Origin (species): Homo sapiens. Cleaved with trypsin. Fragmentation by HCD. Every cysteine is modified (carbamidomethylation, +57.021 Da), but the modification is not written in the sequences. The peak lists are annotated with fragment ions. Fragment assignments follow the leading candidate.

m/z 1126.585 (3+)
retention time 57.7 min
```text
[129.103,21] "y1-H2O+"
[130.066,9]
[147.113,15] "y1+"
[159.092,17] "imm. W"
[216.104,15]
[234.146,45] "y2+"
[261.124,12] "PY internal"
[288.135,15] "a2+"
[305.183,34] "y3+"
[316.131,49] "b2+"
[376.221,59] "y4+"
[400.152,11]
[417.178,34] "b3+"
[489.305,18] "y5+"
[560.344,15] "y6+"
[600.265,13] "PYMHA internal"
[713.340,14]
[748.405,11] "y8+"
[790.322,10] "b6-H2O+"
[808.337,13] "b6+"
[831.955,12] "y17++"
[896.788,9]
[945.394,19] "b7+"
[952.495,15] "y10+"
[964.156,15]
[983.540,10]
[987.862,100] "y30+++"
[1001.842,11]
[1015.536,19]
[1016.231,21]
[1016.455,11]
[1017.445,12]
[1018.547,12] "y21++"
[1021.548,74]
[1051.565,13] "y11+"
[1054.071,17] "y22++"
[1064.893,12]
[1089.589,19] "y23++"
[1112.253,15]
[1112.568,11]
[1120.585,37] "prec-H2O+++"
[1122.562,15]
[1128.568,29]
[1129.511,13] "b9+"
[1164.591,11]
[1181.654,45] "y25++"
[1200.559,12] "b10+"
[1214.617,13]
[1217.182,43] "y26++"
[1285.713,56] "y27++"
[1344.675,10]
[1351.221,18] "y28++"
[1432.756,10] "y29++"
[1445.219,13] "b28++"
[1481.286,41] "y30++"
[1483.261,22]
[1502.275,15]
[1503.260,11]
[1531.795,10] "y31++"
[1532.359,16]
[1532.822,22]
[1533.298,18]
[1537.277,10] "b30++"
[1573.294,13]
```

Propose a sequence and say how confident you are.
{"WETPYMHALAAAASSKGGRVLEVGFGMAIAASK": 0.99}